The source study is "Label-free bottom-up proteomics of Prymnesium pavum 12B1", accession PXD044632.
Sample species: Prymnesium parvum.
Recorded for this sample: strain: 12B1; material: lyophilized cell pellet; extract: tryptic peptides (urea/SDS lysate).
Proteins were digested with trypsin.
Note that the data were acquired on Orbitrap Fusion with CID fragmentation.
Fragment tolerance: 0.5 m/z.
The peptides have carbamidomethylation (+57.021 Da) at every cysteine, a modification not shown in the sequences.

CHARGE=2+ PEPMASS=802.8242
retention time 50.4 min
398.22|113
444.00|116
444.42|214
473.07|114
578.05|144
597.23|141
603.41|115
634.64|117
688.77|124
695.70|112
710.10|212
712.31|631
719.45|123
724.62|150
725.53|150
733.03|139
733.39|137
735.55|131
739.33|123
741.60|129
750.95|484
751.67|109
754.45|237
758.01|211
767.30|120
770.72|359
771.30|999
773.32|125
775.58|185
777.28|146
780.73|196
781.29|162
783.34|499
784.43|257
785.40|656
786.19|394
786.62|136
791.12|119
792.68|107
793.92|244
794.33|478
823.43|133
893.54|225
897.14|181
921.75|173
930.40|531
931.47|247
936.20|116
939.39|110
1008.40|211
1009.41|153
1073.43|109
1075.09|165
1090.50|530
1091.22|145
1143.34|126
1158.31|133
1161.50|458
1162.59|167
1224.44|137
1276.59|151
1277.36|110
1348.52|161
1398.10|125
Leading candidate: VSAADACFADQM(ox)M(ox)R (prob. 99%)
Modified residues: oxidation on M12 and oxidation on M13
Formula: C63H101N19O24S3
Theoretical neutral mass: 1603.6429 Da
Share of listed intensity explained: 34%
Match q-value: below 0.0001
Protein: LOV domain-containing protein (AB1Y20_009768, A0AB34K2J2)
Protein positions: 2169-2182
Protein's organism: Prymnesium parvum
Observed mass: 1603.634 Da
Residues the ladder does not order: V1-S2, Q11-R14
Matched peaks: y5+ (712.31); y7+ (930.40); y8+ (1090.50); y6+ (783.34); y9+ (1161.50); y6+ isotope (784.43); y7+ isotope (931.47); parent-H2O++ (793.92); b9+ (893.54); y12++ (710.10); b10+ (1008.40); y9+ isotope (1162.59); b10+ isotope (1009.41); y10+ (1276.59); y4+ (597.23); y8-NH3+ (1073.43)